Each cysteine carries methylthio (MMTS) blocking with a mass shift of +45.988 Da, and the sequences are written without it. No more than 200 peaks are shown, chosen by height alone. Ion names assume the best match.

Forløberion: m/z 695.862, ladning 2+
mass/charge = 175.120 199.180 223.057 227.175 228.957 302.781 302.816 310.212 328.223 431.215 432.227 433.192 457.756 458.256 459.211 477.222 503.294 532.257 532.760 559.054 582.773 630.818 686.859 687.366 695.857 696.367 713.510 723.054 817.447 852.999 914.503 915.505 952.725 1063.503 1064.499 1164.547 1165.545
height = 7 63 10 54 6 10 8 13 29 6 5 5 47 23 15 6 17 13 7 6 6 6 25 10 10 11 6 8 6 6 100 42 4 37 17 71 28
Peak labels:
  175.12 y1
  199.18 a2
  227.18 b2
  310.21 b3-H2O
  328.22 b3
  457.76 y9²⁺
  458.26 y9²⁺ isotope
  459.21 b4-H2O
  477.22 b4
  503.29 y5
  532.26 y10²⁺
  532.76 y10²⁺ isotope
  582.77 y11²⁺
  686.86 p-H2O²⁺
  687.37 p-H2O²⁺ isotope
  817.45 y8
  914.50 y9
  915.51 y9 isotope
  1063.50 y10
  1064.50 y10 isotope
  1164.55 y11
  1165.55 y11 isotope
Ranking: {"ILTCPSNLGTGLR": 0.99}
Matched intensity: 86%; Bonds covered: 6 of 12; Neutral mass: 1389.709 Da; Order not shown by the fragments: S6-L8, G9-L12

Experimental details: The sample comes from Homo sapiens. Sample details: strain: HEK293T; material: whole-cell lysate; extract: none (whole-cell digest); pool: Control-PEROXO and HA-PEROXO cells combined, high pH fractionated. Proteins were proteolysed with trypsin. Analysis was carried out on Q Exactive HF-X.